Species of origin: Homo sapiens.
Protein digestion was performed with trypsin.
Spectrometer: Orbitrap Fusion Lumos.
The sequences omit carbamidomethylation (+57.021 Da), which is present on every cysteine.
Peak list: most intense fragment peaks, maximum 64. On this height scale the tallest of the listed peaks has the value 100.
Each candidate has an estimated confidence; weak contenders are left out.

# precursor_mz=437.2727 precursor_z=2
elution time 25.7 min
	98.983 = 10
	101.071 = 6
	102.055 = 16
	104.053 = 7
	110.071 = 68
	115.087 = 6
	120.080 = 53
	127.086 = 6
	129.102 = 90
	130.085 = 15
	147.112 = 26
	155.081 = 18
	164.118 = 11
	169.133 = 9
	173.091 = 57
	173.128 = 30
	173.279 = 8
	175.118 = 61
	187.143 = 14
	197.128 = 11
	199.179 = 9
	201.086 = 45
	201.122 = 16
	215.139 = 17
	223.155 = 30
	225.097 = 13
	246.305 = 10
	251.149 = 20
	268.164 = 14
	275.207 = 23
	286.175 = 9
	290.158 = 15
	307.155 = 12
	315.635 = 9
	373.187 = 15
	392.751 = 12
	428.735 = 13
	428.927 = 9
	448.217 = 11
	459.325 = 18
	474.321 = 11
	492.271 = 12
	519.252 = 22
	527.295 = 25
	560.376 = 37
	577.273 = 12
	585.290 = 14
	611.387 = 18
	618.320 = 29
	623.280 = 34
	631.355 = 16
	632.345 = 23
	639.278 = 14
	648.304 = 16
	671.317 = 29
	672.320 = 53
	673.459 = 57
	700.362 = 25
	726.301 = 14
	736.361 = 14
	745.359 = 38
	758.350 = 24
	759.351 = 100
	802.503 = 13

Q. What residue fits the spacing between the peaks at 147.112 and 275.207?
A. The residue matching the gap of 128.095 is lysine (K), residue mass 128.095.

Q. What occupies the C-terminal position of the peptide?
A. K = lysine.

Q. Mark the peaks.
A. 147.112: y1 +K | 275.207: y2 +K | 459.325: y4 +AL | 560.376: y5 +T | 673.459: y6 +L | 802.503: y7 +E | 201.086: b2 +AE | 129.102: y1-H2O | 130.085: y1-NH3 | 392.751: y7-H2O^2 | 173.091: a2 | 286.175: a3 | 102.055: E immonium

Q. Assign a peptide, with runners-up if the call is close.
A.
1) AELTALKK, probability 99%

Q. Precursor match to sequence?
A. Theoretical m/z = 437.2738, thus error = -2.6 ppm.

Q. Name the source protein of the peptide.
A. Protein C3orf33 (C3orf33, Q6P1S2), residues 204 to 211.

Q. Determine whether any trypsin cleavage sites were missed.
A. Missed cleavage count: 1; located after K7.